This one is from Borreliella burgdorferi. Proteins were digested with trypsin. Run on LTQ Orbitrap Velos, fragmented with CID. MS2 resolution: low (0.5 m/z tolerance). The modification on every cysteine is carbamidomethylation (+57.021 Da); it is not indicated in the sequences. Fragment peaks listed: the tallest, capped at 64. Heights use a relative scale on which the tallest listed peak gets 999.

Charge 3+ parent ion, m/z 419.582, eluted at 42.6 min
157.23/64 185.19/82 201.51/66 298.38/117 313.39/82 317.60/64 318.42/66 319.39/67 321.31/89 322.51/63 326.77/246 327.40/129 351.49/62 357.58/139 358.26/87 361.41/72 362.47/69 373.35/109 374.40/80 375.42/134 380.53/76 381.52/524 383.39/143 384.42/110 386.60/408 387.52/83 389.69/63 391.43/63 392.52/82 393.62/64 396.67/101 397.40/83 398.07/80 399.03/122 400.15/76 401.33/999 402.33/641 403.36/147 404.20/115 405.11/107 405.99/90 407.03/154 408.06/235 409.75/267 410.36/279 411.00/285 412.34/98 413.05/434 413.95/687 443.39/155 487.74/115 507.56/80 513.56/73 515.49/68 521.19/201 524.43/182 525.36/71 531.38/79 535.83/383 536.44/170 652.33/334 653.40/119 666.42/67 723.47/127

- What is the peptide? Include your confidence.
    DAGKIAGLEVKR (0.99)

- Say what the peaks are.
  {"y11(3+)": 381.52, "y7(2+)": 386.60, "p-H2O(3+)": 413.95, "y8(2+)": 443.39, "y9(2+)": 507.56, "y4": 531.38, "y10(2+)": 535.83}

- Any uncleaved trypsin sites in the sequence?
  2; cleavage was missed after K4 and K11.